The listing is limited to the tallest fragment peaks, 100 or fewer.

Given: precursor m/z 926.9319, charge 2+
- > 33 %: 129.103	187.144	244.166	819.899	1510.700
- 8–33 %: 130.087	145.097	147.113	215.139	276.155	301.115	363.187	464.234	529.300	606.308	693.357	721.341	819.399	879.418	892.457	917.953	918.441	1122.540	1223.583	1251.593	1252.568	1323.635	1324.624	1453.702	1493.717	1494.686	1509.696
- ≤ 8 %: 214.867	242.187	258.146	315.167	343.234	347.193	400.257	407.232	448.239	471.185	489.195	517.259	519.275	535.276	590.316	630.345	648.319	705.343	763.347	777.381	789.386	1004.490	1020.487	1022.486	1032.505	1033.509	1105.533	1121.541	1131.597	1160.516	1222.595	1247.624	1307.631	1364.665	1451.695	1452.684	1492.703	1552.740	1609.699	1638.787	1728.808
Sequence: NGETSIEKDADATNYPK
Certainty: 0.99
Also possible: none
Mods: none | Theoretical neutral mass: 1851.8487 Da | Matched intensity: 35% | Backbone bonds with an ion: 10 of 16 | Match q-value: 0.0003 | From protein: Glideosome-associated protein 50 (GAP50, Q8I2X3) | Location: 127-143 | Observed mass: 1851.849 Da | Order not fixed by the main ion series: N1-E3, K8-D9, A10-D11, A12-N14
Fragment ions:
ion	m/z
y1 +K	147.113
y2 +P	244.166
y3 +Y	407.232
y6 +ATN	693.357
y8 +AD	879.418
y10 +KD	1122.540
y11 +E	1251.593
y12 +I	1364.665
y13 +S	1451.695
y14 +T	1552.740
b3 +NGE	301.115
b5 +TS	489.195
b11	1160.516
b15	1609.699
y1-H2O	129.103
y1-NH3	130.087
y10-NH3	1105.533
b5-H2O	471.185
int. KDA	315.167

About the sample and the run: Species of origin: Plasmodium falciparum 3D7. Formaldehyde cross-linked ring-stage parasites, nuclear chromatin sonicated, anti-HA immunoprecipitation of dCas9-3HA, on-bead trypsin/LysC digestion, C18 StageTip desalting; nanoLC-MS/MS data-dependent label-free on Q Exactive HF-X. Conditions of this sample: strain: 3D7. Cleavage enzyme: trypsin. Instrument and fragmentation method: Q Exactive HF-X, HCD.